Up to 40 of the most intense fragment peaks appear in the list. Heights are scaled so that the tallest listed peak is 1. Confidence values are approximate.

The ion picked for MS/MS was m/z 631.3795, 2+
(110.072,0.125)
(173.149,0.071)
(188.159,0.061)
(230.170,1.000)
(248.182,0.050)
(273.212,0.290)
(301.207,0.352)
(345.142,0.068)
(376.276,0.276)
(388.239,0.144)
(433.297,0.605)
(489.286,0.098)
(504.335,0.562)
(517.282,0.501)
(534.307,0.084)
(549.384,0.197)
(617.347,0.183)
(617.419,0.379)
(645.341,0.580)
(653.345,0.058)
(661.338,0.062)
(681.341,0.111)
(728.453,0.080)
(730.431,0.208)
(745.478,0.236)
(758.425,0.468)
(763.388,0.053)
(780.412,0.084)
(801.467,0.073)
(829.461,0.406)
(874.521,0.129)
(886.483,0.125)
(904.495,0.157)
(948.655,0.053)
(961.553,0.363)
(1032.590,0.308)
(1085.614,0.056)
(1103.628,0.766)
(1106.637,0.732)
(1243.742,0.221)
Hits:
#1 (tmt)-ASEALQGK(tmt): very weak
#2 (tmt)-ASAELQGK(tmt): very weak
These differ by one swap of neighbours.
Precursor neutral mass: 1260.744 Da
Peak annotations under the best match: 230.170 -> intact tag | 433.297 -> y2 | 517.282 -> b3 | 829.461 -> b6 | 961.553 -> y7 | 301.207 -> b1 | 273.212 -> a1 | 376.276 -> y1 | 745.478 -> y5 | 388.239 -> b2 | 874.521 -> y6 | 886.483 -> b7 | 489.286 -> a3 | 728.453 -> y5-NH3 | 801.467 -> a6

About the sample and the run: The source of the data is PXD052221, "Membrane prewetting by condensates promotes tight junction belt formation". The sample analysed here came from Canis lupus familiaris. Sample details: strain: MDCK-II. Proteins were cut into peptides with trypsin. Measured on Orbitrap Fusion Lumos.